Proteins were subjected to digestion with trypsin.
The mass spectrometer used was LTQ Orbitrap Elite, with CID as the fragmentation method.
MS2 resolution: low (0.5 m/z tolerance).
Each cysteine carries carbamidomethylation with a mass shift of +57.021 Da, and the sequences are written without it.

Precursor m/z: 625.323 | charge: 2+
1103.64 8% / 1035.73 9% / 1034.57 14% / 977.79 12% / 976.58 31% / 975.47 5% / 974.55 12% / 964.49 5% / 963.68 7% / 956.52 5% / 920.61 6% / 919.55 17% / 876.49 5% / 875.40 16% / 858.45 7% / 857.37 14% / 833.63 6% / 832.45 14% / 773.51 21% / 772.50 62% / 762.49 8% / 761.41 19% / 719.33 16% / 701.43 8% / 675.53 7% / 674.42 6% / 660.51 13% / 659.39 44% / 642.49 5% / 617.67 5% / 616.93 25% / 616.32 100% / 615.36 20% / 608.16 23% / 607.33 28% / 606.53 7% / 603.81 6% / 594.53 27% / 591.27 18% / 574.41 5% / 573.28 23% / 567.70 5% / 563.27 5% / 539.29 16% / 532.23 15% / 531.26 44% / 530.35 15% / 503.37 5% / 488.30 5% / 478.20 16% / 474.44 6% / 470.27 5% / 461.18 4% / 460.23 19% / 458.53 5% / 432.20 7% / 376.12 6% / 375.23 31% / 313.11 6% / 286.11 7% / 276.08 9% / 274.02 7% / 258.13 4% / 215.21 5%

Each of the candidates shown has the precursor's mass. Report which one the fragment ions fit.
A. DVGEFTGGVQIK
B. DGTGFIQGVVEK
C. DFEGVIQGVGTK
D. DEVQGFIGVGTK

Answer B: DGTGFIQGVVEK.

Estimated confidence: 99%
Assignments:
parent-H2O^2+ 616.32
y(7) 772.50
y(5) 531.26
y(6) 659.39
y(9) 976.58
y(3) 375.23
b(6)-H2O 573.28
y(7) isotope 773.51
b(5)-H2O 460.23
b(6) 591.27
y(8) 919.55
b(9) 875.40
b(5) 478.20
y(10)^2+ 539.29
b(7) 719.33
y(10)-H2O^2+ 530.35
y(5) isotope 532.23
b(9)-H2O 857.37
y(6) isotope 660.51
b(10) 974.55
y(2) 276.08
b(7)-H2O 701.43
b(11) 1103.64
b(3) 274.02
y(4) 474.44
y(3) isotope 376.12
y(8) isotope 920.61
b(4)-H2O 313.11
b(6)-H2O isotope 574.41
b(9) isotope 876.49
a(6) 563.27
b(10)-H2O 956.52
b(10) isotope 975.47
y(2)-H2O 258.13